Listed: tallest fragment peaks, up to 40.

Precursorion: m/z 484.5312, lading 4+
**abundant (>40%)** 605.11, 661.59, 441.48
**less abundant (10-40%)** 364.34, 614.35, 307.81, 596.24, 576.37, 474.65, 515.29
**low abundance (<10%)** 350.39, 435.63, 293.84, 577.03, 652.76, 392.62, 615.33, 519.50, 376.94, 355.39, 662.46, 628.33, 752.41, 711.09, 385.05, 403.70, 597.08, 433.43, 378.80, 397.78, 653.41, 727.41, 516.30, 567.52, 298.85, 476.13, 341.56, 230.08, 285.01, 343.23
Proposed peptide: TKGEVVLGNATLGAIHVQK
Estimated confidence: confident, 99%
Other possibilities: none
PTMs: none; Calculated mass: 1934.0949 Da; Explained intensity: 74%; Backbone bonds with an ion: 7 of 18; Precursor neutral mass: 1934.096 Da; Order not fixed by the main ion series: T1-K2, G3-V5, A10-L12, G13-K19
Fragment assignments:
* 230.08 = b(2)
* 307.81 = b(6)++
* 364.34 = b(7)++
* 441.48 = y(13)+++
* 474.65 = y(14)+++ or y(9)-H2O++
* 515.29 = b(5)
* 516.30 = b(5) iso1
* 519.50 = y(10)++
* 576.37 = y(11)++
* 605.11 = y(12)++
* 614.35 = b(6)
* 615.33 = b(6) iso1
* 661.59 = y(13)++
* 711.09 = y(14)++
* 727.41 = b(7)
* 752.41 = y(7)

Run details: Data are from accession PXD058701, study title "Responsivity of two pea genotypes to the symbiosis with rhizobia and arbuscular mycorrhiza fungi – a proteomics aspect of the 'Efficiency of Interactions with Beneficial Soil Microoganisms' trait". Source organism: Lathyrus oleraceus. Sample conditions: strain: k-3358 (low responsive); material: root; treatment: non-inoculated control; time: 4 weeks growth; medium: non-sterile soil. Protease: trypsin. Fragmentation was carried out by CID, with LTQ Orbitrap as the instrument. Fragment tolerance: 0.5 m/z.